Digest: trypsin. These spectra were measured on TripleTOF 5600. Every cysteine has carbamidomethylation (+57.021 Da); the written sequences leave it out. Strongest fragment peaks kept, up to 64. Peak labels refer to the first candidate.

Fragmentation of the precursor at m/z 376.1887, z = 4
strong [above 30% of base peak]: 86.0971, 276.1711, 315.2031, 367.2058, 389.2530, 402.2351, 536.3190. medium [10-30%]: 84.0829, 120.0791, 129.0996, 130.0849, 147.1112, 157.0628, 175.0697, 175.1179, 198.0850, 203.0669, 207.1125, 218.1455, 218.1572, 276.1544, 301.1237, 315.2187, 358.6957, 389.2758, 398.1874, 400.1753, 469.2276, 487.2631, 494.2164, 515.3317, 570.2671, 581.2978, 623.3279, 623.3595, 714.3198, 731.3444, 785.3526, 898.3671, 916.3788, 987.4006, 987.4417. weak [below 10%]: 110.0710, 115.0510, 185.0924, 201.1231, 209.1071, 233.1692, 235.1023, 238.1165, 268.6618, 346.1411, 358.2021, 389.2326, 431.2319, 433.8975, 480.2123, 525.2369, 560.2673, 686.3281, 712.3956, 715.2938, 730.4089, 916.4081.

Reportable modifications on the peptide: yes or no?
None.

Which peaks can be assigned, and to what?
  402.2351 y4
  315.2031 y3
  86.0971 Imm-L/I
  898.3671 b9-H2O
  916.3788 b9
  203.0669 b2
  175.0697 a2
  147.1112 y1
  494.2164 b10^2
  570.2671 PYHAT internal
  130.0849 y1-NH3
  110.0710 Imm-H
  712.3956 y8-H2O
  730.4089 y8
  433.8975 y13^3
  201.1231 y2-NH3

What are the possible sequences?
SDPYHATSGALSPAK, probability 99%

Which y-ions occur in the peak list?
y1, y3, y4, y8 and y13.